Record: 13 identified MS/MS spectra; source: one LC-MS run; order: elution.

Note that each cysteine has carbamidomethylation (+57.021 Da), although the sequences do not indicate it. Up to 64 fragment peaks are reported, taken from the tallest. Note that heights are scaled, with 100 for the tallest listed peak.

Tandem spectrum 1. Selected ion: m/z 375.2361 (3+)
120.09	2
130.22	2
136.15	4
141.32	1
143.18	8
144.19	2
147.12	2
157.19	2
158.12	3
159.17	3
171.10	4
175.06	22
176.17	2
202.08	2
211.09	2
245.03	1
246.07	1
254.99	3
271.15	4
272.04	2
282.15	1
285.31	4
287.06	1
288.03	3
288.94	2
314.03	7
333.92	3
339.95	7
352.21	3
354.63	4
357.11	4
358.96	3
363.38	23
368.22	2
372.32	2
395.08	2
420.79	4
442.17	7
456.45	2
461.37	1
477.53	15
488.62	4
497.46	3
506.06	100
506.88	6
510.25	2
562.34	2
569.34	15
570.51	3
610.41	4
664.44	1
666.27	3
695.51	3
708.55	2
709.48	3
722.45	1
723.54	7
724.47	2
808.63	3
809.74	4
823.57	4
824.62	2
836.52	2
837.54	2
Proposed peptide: IGLDRPALLR
Match confidence: near certain, 99%
Theoretical neutral mass: 1122.6873 Da
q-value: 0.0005
Organism: Methylorubrum extorquens
Peaks accounted for:
175.06,y1
569.34,y5
285.31,y5++
363.38,y6++
420.79,y7++
477.53,y8++
506.06,y9++
171.10,b2
723.54,b7
836.52,b8
158.12,y1-NH3
271.15,y2-NH3
143.18,a2
570.51,y5 isotope
724.47,b7 isotope

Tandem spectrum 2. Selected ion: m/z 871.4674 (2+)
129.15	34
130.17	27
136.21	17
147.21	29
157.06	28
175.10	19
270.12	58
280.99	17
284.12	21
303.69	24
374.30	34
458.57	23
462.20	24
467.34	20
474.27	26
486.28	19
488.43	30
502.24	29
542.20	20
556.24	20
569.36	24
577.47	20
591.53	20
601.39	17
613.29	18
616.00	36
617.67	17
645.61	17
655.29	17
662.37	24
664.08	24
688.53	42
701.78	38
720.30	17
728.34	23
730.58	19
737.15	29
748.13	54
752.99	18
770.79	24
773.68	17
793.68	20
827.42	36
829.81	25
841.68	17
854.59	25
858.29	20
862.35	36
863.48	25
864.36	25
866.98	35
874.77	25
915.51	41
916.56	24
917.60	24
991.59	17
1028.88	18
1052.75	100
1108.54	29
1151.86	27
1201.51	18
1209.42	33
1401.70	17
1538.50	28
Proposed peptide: GVIASYVHGQINEGLGK
Match confidence: near certain, 99%
Theoretical neutral mass: 1740.9159 Da
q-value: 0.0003
Organism: Methylorubrum extorquens
Peaks accounted for:
147.21,y1
374.30,y4
730.58,y7
858.29,y8
915.51,y9
458.57,y9++
1052.75,y10
1151.86,y11
1401.70,y13
701.78,y13++
737.15,y14++
793.68,y15++
157.06,b2
270.12,b3
591.53,b6
827.42,b8
486.28,y5-NH3
1108.54,b11-NH3
129.15,a2
662.37,a7
862.35,p-H2O++
136.21,imm(Y)
916.56,y9 isotope

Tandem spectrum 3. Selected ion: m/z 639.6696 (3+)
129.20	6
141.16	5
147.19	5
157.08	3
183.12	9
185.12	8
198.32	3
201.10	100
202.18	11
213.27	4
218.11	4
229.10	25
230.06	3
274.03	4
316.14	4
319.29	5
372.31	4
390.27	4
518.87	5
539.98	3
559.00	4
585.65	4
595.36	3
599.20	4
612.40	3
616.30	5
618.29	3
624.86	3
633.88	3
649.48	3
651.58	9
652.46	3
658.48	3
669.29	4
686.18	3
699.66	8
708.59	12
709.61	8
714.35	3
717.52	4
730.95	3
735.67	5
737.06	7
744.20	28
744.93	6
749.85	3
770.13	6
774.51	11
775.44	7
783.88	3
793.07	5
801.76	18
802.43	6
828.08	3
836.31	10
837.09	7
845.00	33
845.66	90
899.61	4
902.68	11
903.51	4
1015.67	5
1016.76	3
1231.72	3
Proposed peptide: DLSDANANTLKGVVEATAK
Match confidence: near certain, 99%
Theoretical neutral mass: 1915.9851 Da
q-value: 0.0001
Organism: Methylorubrum extorquens
Peaks accounted for:
147.19,y1
218.11,y2
319.29,y3
390.27,y4
618.29,y6
717.52,y7
774.51,y8
902.68,y9
559.00,y11++
651.58,y13++
708.59,y14++
744.20,y15++
801.76,y16++
845.00,y17++
229.10,b2
316.14,b3
616.30,b6
129.20,y1-H2O
372.31,y4-H2O
836.31,y17-H2O++
669.29,b7-H2O
201.10,a2
775.44,y8 isotope
903.51,y9 isotope

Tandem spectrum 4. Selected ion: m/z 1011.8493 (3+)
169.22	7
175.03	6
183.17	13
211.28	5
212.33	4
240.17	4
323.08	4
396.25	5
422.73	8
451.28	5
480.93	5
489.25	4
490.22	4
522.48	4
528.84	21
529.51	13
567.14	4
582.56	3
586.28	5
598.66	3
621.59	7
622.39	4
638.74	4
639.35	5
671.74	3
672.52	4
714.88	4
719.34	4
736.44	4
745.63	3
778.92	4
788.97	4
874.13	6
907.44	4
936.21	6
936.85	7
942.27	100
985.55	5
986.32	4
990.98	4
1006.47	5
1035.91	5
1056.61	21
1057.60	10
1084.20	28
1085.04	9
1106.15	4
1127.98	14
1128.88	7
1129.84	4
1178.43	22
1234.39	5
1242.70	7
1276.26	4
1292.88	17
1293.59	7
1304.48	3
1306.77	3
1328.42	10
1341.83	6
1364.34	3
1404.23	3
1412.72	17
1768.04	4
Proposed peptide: PIPAATQTSPTPLMAQSVADPNLDKAQDR
Match confidence: near certain, 98%
Theoretical neutral mass: 3032.5237 Da
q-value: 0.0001
Organism: Methylorubrum extorquens
Peaks accounted for:
175.03,y1
489.25,y4
1056.61,y9
528.84,y9++
1242.70,y11
1341.83,y12
778.92,y14++
1035.91,y19++
1084.20,y20++
1127.98,y21++
1178.43,y22++
1292.88,y24++
1328.42,y25++
942.27,y27+++
211.28,b2
183.17,a2
1057.60,y9 isotope

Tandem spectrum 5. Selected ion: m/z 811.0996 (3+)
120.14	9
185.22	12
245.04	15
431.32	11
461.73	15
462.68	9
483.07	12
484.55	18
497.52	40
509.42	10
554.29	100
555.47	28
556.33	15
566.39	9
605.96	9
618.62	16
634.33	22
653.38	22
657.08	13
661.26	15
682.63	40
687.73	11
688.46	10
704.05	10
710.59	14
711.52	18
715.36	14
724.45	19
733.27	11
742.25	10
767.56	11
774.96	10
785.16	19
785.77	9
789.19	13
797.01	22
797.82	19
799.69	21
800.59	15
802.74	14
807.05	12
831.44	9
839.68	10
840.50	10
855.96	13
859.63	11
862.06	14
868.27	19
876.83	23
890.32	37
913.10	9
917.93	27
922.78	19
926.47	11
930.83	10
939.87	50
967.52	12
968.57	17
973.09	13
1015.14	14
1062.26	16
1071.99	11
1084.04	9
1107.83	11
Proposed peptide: TLRETALHAIEQTQWVPPQGR
Match confidence: very likely, 90%
Theoretical neutral mass: 2430.2768 Da
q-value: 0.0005
Organism: Methylorubrum extorquens
Peaks accounted for:
554.29,y5
653.38,y6
967.52,y8
461.73,b8++
497.52,b9++
618.62,b11++
682.63,b12++
733.27,b13++
797.01,b14++
890.32,b15++
939.87,b16++
555.47,y5 isotope

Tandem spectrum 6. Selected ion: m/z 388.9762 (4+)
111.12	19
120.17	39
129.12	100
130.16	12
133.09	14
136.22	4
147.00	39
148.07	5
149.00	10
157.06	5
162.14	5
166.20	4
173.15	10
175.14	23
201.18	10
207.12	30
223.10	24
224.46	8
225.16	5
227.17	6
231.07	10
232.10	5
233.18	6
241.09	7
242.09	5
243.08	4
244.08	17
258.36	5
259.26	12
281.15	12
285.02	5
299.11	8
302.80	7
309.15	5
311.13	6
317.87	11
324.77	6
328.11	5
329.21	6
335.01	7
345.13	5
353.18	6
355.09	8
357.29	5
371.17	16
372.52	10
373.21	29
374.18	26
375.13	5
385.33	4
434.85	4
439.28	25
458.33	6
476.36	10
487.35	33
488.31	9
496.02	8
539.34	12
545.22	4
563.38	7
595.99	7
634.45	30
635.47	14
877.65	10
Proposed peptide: SFKLSLDQFLAKR
Match confidence: near certain, 99%
Theoretical neutral mass: 1551.8773 Da
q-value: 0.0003
Peaks accounted for:
175.14,y1
487.35,y4
634.45,y5
317.87,y5++
877.65,y7
439.28,y7++
496.02,y8++
539.34,y9++
595.99,y10++
476.36,b4
563.38,b5
357.29,y3-NH3
345.13,b3-H2O
458.33,b4-H2O
207.12,a2
120.17,imm(F)
488.31,y4 isotope
635.47,y5 isotope

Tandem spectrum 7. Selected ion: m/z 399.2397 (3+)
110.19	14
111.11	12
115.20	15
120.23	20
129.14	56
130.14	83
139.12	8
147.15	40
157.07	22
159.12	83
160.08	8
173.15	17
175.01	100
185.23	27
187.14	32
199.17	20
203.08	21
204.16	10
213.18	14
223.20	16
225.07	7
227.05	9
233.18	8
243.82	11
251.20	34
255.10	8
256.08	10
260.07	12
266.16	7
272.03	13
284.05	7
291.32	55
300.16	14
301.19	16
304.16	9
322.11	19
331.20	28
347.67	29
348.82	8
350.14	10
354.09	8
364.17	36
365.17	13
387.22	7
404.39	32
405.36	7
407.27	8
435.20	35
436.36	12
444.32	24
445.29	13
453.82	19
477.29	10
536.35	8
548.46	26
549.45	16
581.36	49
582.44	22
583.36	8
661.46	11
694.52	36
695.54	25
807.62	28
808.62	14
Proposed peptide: DSSVLLHLALK
Match confidence: near certain, 99%
Theoretical neutral mass: 1194.6972 Da
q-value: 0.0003
Organism: Methylorubrum extorquens
Peaks accounted for:
147.15,y1
260.07,y2
331.20,y3
444.32,y4
581.36,y5
291.32,y5++
694.52,y6
347.67,y6++
807.62,y7
404.39,y7++
453.82,y8++
203.08,b2
129.14,y1-H2O
130.14,y1-NH3
175.01,a2
110.19,imm(H)
582.44,y5 isotope
808.62,y7 isotope

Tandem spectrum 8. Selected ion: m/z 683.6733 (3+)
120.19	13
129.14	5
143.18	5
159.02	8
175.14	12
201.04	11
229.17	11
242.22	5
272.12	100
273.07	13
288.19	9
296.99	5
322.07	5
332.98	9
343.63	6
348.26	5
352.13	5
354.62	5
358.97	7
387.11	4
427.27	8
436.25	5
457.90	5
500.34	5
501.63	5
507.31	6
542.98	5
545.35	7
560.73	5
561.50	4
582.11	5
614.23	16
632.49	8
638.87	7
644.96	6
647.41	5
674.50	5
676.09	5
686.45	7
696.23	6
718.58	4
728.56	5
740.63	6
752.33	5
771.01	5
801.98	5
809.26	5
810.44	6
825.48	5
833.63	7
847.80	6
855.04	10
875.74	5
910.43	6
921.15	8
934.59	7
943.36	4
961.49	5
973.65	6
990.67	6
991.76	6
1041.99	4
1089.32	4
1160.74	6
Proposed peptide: EVATCAISGAVGTFANIDPR
Match confidence: near certain, 99%
Theoretical neutral mass: 2047.9997 Da
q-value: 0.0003
Peaks accounted for:
175.14,y1
272.12,y2
387.11,y3
500.34,y4
990.67,y9
545.35,y10++
1160.74,y11
229.17,b2
632.49,b6
201.04,a2 or b4++
614.23,y5 or b6-H2O
120.19,imm(F)

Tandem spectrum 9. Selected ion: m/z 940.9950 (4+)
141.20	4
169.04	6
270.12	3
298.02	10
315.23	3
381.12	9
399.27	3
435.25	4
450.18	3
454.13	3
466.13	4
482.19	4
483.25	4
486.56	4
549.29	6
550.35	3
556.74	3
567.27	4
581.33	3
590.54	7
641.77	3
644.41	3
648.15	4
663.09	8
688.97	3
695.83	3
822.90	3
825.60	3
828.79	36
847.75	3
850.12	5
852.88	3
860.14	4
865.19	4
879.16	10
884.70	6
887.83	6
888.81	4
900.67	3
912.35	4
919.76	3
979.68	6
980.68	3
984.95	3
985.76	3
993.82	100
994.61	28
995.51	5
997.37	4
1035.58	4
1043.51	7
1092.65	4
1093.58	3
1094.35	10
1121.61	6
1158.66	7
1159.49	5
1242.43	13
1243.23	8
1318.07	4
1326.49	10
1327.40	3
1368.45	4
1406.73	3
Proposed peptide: LLSYASSAFGLPAPAETVPDGSEEHLAATALLVHVAR
Match confidence: very likely, 90%
Theoretical neutral mass: 3759.9472 Da
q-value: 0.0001
Peaks accounted for:
482.19,y4
581.33,y5
979.68,y9
1121.61,y11
993.82,y19++
663.09,y19+++
1242.43,y24++
828.79,y24+++
1326.49,y26++
997.37,b10
1092.65,b11-H2O
980.68,y9 isotope

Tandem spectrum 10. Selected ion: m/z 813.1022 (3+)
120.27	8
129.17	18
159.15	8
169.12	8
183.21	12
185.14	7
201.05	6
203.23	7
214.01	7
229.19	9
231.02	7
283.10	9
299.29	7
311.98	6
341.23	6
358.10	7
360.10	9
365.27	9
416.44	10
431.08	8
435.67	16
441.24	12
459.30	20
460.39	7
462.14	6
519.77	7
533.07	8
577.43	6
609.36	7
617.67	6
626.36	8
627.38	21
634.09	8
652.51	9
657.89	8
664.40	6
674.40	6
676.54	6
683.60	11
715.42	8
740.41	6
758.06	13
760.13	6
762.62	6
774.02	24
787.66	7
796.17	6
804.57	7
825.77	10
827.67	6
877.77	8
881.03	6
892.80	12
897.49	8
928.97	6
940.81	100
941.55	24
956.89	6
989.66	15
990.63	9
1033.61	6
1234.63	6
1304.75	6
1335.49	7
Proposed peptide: VTEEVPPGLVIASLGYWHSLNR
Match confidence: very likely, 90%
Theoretical neutral mass: 2436.2801 Da
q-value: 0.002
Peaks accounted for:
626.36,y5
652.51,y11++
435.67,y11+++
940.81,y17++
201.05,b2
459.30,b4
609.36,y5-NH3
183.21,b2-H2O
441.24,b4-H2O
804.57,b16-H2O++
897.49,b17-H2O++
627.38,a6 or y17+++
159.15,imm(W)
460.39,b4 isotope

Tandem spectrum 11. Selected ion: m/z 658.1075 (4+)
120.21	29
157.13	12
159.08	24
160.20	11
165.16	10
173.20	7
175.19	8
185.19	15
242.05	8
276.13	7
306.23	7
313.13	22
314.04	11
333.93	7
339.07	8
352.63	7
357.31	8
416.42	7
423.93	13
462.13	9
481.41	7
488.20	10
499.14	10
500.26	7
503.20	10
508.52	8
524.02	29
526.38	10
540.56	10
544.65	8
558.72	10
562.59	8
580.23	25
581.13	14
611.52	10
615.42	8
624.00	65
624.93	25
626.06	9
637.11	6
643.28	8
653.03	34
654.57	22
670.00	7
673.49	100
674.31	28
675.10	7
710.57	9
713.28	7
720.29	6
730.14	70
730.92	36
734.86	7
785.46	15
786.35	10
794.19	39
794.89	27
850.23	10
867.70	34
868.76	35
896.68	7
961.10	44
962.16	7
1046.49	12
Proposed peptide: ALQVQGIWFQLVSIAEQNAAMRR
Match confidence: near certain, 99%
Theoretical neutral mass: 2628.3959 Da
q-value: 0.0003
Organism: Methylorubrum extorquens
Peaks accounted for:
175.19,y1
462.13,y3
423.93,y7++
488.20,y8++
1046.49,y9
624.00,y11++
416.42,y11+++
673.49,y12++
730.14,y13++
794.19,y14++
867.70,y15++
185.19,b2
313.13,b3
710.57,b7
896.68,b8
643.28,b11++
580.23,b6-NH3 or y10++
120.21,imm(F)
159.08,imm(W)

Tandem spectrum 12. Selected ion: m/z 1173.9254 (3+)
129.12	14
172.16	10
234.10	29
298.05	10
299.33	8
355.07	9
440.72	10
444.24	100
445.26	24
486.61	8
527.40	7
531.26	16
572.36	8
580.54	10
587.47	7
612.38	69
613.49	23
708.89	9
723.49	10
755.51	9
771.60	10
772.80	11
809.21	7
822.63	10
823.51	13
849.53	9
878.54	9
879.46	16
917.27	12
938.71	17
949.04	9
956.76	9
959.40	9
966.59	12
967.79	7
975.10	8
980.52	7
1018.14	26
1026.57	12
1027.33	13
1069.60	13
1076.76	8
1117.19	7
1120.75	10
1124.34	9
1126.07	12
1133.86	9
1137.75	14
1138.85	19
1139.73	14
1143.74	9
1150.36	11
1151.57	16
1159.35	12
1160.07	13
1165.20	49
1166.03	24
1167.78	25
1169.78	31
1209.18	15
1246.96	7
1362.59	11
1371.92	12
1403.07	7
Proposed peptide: SGLQASLDALGFNLVGFGCTTCIGNSGPLPAPISK
Match confidence: very likely, 90%
Theoretical neutral mass: 3518.7538 Da
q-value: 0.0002
Peaks accounted for:
234.10,y2
444.24,y4
612.38,y6
879.46,y9
966.59,y10
129.12,y1-H2O
445.26,y4 isotope
613.49,y6 isotope

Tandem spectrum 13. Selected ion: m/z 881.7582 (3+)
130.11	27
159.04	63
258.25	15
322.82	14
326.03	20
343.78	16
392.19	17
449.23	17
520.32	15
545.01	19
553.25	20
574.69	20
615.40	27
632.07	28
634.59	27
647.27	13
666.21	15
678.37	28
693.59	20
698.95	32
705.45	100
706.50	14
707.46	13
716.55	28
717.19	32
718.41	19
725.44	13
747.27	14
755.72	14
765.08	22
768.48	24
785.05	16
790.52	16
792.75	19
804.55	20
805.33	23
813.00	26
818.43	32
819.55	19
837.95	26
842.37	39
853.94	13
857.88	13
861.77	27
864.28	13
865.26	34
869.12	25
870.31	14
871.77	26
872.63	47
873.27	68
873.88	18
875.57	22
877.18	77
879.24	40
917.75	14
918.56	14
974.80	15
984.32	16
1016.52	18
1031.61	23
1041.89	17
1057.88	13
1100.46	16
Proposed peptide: NMGSWTFVEPYLDWVLGQAGSASK
Match confidence: very likely, 90%
Theoretical neutral mass: 2642.2475 Da
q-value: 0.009
Peaks accounted for:
392.19,y4
449.23,y5
520.32,y6
705.45,y8
818.43,y9
984.32,y18++
864.28,b14++
130.11,y1-NH3
159.04,imm(W)
706.50,y8 isotope
819.55,y9 isotope

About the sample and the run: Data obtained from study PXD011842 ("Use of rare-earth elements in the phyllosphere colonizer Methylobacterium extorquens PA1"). The sample is from Methylorubrum extorquens PA1. Recorded for this sample: strain: PA1; material: bacterial cells. The digest was prepared with trypsin. The instrument was Orbitrap Fusion, and the fragmentation method was HCD. Fragment m/z values are accurate only to about 0.5.